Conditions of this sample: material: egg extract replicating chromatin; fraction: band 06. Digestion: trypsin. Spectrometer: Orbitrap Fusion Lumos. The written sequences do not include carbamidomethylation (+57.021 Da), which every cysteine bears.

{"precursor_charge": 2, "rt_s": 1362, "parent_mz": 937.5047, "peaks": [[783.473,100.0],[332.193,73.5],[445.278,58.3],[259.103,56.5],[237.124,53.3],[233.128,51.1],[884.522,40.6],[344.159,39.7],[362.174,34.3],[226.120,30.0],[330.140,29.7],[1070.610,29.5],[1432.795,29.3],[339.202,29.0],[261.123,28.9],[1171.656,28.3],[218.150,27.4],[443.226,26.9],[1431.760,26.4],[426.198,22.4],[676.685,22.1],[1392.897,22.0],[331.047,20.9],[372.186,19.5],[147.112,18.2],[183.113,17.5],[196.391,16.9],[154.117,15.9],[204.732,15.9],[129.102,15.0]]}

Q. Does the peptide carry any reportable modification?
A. No modification to report.

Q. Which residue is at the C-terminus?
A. That is lysine (K).

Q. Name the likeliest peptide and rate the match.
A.
1. LASGNPYTSVTPQIINAK (0.99)

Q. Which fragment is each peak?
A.
y1-H2O	129.10
y1	147.11
y2	218.15
int PQ	226.12
int PY-CO	233.13
int SGN	259.10
int PY	261.12
int ASGN	330.14
y3	332.19
int PQI	339.20
b5-NH3	426.20
b5	443.23
y4	445.28
y7	783.47
y8	884.52
y10	1070.61
y11	1171.66
y13	1431.76

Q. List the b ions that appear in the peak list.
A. b5.

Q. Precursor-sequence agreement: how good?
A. Using the theoretical m/z of 937.5045, one obtains an error of +0.2 ppm.

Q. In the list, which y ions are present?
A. y1, y2, y3, y4, y7, y8, y10, y11 and y13.